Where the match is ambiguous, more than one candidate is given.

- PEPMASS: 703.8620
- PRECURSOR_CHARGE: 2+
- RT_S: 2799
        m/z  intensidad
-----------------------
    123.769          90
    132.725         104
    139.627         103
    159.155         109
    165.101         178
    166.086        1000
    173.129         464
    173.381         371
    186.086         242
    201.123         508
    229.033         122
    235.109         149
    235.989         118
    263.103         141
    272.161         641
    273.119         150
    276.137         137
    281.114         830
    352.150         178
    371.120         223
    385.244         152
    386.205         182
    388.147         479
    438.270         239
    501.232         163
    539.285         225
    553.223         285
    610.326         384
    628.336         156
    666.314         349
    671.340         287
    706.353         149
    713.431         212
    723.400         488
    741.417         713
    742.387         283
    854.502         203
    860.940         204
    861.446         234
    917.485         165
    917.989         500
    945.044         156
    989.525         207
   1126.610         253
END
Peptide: SLALADGLLSNADF
Probability correct: 0.99
Calculated monoisotopic mass: 1405.7089 Da; Mass error: +0.4 ppm; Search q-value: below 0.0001; Protein: Sulfate/thiosulfate import ATP-binding protein CysA (cysA1, A0A0D8FWU0); Location: 203-216; Taxon: Ferrimicrobium acidiphilum; Precursor neutral mass: 1405.709 Da; Residues the ladder does not order: S1-L2, A5-G7, S10-N11
Annotation:
* 166.086 = y1
* 281.114 = y2
* 352.150 = y3
* 553.223 = y5
* 666.314 = y6
* 201.123 = b2
* 272.161 = b3
* 385.244 = b4
* 628.336 = b7
* 741.417 = b8
* 854.502 = b9
* 1126.610 = b12
* 263.103 = y2-H2O
* 438.270 = b5-H2O
* 610.326 = b7-H2O
* 723.400 = b8-H2O
* 173.129 = a2
* 186.086 = int(NA)
* 273.119 = int(SNA)
* 386.205 = int(LSNA)
* 388.147 = int(SNAD)

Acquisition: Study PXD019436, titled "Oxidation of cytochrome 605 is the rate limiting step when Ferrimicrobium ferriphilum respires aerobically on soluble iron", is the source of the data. Sample source (organism): Ferrimicrobium acidiphilum DSM 19497. Recorded for this sample: strain: DSM 19497; material: cells. Enzymatic digestion was performed using trypsin. The spectra come from Orbitrap Fusion, and fragmentation was by HCD.